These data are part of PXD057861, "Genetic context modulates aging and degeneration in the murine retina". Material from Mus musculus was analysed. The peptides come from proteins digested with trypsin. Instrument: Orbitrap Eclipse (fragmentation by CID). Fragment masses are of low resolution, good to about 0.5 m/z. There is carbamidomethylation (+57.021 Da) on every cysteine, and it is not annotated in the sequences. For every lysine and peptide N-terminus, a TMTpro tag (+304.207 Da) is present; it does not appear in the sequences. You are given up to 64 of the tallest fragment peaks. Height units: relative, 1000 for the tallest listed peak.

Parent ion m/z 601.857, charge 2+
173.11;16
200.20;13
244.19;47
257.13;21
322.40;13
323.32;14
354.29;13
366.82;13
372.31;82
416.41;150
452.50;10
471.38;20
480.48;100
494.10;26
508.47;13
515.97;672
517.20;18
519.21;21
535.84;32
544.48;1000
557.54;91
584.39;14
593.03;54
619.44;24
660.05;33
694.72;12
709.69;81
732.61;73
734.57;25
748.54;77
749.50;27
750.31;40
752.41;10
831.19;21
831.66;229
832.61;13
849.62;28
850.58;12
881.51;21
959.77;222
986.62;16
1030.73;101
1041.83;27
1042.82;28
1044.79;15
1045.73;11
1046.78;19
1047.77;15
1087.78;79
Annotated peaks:
244.19: y3
372.31: y4
416.41: b2-NH3 or b6²⁺
471.38: y5
593.03: p-H2O²⁺
619.44: b4
732.61: b5
831.66: b6
832.61: b6 13C
959.77: b7
1030.73: b8
1087.78: b9
Peptide: AGSVLVQAGP, firm
Modifications: only the fixed ones; Molecular formula: C47[13C]7H92N12[15N]2O16; Theoretical neutral mass: 1201.6991 Da; Explained intensity: 29%; Bonds covered: 6 of 9; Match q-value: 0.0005; Protein match: Beta-crystallin B2 (Crybb2, P62696); Position in protein: 49-58; Termini: one end was not made by the enzyme; Residues the ladder does not order: A1-V4